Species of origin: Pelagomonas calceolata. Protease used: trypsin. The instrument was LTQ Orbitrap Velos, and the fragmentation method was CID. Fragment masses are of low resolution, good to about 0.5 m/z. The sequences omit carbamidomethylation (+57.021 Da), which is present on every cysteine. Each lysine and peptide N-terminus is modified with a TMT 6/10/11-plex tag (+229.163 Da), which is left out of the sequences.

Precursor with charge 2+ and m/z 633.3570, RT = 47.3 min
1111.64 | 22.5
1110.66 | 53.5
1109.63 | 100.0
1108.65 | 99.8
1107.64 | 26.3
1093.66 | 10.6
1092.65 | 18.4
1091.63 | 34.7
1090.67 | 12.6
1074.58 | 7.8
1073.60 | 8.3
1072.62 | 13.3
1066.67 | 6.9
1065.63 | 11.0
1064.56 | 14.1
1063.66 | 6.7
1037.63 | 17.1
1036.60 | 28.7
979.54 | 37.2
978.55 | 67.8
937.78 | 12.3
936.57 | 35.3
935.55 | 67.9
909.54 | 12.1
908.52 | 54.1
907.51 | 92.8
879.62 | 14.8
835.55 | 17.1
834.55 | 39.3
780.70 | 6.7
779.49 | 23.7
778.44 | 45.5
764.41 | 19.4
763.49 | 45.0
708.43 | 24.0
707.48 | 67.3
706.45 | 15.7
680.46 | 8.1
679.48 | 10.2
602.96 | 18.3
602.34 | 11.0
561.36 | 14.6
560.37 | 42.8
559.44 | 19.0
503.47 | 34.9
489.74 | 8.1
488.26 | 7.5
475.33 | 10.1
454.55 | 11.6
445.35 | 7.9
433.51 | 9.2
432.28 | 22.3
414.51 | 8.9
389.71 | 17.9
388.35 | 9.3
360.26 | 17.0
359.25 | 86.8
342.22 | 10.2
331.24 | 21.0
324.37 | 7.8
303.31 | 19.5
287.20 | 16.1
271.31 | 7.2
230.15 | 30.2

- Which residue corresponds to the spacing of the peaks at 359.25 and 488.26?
  Gap 129.01: glutamate (E), residue mass 129.04.

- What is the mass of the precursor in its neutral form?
  1264.699 Da, where the mass equals 2 times (m/z − 1.00728).

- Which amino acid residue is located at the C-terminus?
  R = arginine.

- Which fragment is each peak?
  * 303.31 = a1
* 331.24 = b1
* 342.22 = y3-NH3
* 359.25 = y3
* 360.26 = y3 isotope
* 432.28 = b2
* 475.33 = a3
* 488.26 = y4
* 503.47 = b3
* 559.44 = y5
* 560.37 = b4
* 561.36 = b4 isotope
* 679.48 = a5
* 706.45 = y6
* 707.48 = b5
* 708.43 = b5 isotope
* 763.49 = y7
* 764.41 = y7 isotope
* 778.44 = b6
* 779.49 = b6 isotope
* 834.55 = y8
* 835.55 = y8 isotope
* 907.51 = b7
* 908.52 = b7 isotope
* 935.55 = y9
* 936.57 = y9 isotope
* 978.55 = b8
* 979.54 = b8 isotope
* 1063.66 = a9
* 1091.63 = b9
* 1092.65 = b9 isotope

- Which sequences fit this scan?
  TTAGFAEALR (prob. 99%)

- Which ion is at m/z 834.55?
  mz=834.55; ion=y8; description=the last 8 residues (AGFAEALR), charge 1+